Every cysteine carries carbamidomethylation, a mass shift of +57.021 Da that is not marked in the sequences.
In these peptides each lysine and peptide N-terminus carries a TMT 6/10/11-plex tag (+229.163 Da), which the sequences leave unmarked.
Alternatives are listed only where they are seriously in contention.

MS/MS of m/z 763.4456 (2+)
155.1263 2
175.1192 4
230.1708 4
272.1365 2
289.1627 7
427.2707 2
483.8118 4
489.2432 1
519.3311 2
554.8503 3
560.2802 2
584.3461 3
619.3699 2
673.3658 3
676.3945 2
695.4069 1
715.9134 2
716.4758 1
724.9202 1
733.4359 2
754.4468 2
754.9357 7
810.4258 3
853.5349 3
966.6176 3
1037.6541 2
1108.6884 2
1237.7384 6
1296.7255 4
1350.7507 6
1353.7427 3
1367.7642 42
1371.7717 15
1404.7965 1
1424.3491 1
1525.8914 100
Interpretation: EKHLAAENR (very high)
PTMs: only the fixed ones
Monoisotopic mass: 1524.8778 Da
Share of listed intensity explained: 68%
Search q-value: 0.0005
From protein: Myosin-9 (Myh9, Q8VDD5)
Measured neutral mass: 1524.877 Da
Residues whose order the peaks leave open: none
Interpreted peaks: {"y1": 175.1192, "tag ion": 230.1708, "y2-NH3": 272.1365, "y2": 289.1627, "b4++": 483.8118, "y4": 489.2432, "b5++": 519.3311, "b6++": 554.8503, "y5": 560.2802, "y8++": 584.3461, "b7++": 619.3699, "y6": 673.3658, "b8++": 676.3945, "b2": 716.4758, "p-H2O++": 754.4468, "p-NH3++": 754.9357, "y7": 810.4258, "b3": 853.5349, "b4": 966.6176, "b5": 1037.6541, "b6": 1108.6884, "b7": 1237.7384, "p": 1525.8914}

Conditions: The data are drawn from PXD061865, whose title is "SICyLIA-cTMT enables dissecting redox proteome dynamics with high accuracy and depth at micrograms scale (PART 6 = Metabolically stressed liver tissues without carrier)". Source species: Mus musculus. This study develops SICyLIA-TMT, which labels reduced and reversibly oxidized cysteines with light and heavy iodoacetamide and multiplexes samples with TMT, to quantify cysteine oxidation and protein levels together. This part measures liver tissue from leptin-deficient obese ob/ob mice and lean wild-type mice without a carrier channel, with all samples mixed in one TMT set. Sample conditions: strain: C57BL/6J background; material: liver; tmt channels: wild type and ob/ob mouse livers. The proteins had been digested by trypsin. The instrument in this experiment was Orbitrap Fusion Lumos. Fragments with a clear isotope pattern were recalculated as singly charged ions.